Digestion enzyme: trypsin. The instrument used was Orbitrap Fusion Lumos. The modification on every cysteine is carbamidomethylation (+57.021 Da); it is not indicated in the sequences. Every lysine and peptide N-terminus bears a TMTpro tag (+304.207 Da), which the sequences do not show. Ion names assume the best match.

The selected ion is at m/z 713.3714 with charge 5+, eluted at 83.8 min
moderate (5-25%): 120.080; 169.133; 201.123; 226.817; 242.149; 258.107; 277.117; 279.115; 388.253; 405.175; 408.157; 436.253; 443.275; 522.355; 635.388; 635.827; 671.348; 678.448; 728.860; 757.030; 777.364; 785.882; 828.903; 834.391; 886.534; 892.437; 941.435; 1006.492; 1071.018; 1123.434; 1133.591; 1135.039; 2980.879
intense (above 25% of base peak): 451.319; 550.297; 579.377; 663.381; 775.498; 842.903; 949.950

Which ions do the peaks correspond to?
451.319 is y1 +K; 522.355 is y2 +A; 579.377 is y3 +G; 678.448 is y4 +V; 775.498 is y5 +P; 388.253 is y5(2+); 436.253 is b1 +M; 550.297 is b2 +N; 663.381 is b3 +I; 1133.591 is b8; 635.827 is b9(2+) +H; 671.348 is b10(2+) +A; 728.860 is b11(2+) +D; 785.882 is b12(2+) +N; 842.903 is b13(2+) +N; 892.437 is b14(2+) +V; 949.950 is b15(2+) +D; 1006.492 is b16(2+) +I; 1135.039 is b18(2+) +QE; 886.534 is y6-NH3; 777.364 is b12-NH3(2+); 834.391 is b13-NH3(2+); 941.435 is b15-NH3(2+); 635.388 is a3; 242.149 is IQ internal; 258.107 is QE internal; 277.117 is EF internal; 279.115 is FM internal; 405.175 is QEF internal; 408.157 is EFM internal; 120.080 is immonium F

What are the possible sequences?
MNIINGGEHADNNVDIQEFMIQPVGAK
ID confidence: 99%